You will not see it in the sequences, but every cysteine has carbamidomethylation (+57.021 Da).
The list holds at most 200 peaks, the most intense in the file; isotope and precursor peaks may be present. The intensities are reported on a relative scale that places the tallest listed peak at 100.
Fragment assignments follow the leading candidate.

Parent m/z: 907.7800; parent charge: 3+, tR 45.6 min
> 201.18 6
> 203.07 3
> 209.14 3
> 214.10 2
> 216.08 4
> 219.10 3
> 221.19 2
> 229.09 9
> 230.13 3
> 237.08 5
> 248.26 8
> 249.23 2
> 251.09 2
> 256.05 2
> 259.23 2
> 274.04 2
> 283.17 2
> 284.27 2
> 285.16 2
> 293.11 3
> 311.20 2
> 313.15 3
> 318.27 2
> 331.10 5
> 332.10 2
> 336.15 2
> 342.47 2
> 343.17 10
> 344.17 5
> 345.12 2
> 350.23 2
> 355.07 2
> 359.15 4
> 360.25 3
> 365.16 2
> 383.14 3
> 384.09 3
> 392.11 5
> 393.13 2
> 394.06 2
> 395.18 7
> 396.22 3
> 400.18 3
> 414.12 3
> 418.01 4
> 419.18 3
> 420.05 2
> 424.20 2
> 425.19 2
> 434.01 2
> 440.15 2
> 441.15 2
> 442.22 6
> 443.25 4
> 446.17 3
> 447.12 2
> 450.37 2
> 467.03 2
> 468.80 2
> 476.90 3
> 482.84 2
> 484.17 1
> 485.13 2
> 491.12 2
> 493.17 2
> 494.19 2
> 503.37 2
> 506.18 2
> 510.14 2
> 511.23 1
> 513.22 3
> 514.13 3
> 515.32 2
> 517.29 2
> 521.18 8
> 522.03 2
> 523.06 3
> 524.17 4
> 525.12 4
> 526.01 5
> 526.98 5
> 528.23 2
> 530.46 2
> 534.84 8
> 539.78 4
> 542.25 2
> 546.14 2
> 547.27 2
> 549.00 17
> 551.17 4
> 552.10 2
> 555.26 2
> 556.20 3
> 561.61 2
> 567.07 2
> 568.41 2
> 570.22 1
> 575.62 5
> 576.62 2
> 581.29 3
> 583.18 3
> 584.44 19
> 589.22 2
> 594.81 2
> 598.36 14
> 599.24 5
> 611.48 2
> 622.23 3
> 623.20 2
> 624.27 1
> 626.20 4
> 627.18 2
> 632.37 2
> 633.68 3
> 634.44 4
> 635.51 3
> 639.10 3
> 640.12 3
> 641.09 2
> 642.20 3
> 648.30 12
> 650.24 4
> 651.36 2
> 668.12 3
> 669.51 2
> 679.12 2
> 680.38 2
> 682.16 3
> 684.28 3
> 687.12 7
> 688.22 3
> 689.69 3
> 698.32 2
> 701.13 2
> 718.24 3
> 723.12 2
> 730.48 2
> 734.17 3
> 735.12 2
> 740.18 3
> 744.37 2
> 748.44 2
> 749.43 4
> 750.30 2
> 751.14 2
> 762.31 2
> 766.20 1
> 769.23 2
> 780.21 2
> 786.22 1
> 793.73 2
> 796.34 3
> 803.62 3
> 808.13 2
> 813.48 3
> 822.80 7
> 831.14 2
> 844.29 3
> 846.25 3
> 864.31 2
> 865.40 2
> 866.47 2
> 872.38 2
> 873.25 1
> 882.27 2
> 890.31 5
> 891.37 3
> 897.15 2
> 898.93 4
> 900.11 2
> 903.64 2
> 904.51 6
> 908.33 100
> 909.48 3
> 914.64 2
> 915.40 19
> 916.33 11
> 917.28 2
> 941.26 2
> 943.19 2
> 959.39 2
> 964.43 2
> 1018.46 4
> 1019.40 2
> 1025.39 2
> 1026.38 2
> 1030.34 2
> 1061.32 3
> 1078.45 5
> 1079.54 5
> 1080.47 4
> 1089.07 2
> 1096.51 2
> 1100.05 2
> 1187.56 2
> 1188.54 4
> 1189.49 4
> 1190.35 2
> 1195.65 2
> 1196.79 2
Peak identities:
| m/z | ion |
|---|---|
| 248.26 | y2 |
| 395.18 | y3 |
| 524.17 | y4 |
| 687.12 | y5 |
| 915.40 | y7 |
| 1078.45 | y8 |
| 216.08 | b3 |
| 331.10 | b4 |
| 546.14 | b6 |
| 718.24 | b8 |
| 959.39 | b10 |
| 1096.51 | b11 |
| 1195.65 | b12 |
| 598.36 | b12(2+) |
| 648.30 | b13(2+) |
| 698.32 | b14(2+) |
| 822.80 | b16(2+) |
| 549.00 | b11(2+) or b16(3+) |
| 688.22 | y5 13C |
| 916.33 | y7 13C |
Candidate peptides:
#1 GSADSKGDKLHVVTTFYPMYEFTK, probability 99%
Modifications: none
Monoisotopic mass: 2720.3156 Da
Cleavages seen: 15 of 23
Protein match: High-affinity zinc uptake system protein ZnuA (znuA, O34966)
Taxon: Bacillus subtilis

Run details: The sample comes from Bacillus subtilis subsp. subtilis NCIB 3610 = ATCC 6051 = DSM 10. The sample was digested using trypsin. Dissociation method: HCD. Low-resolution MS/MS; allow 0.5 m/z on fragment masses.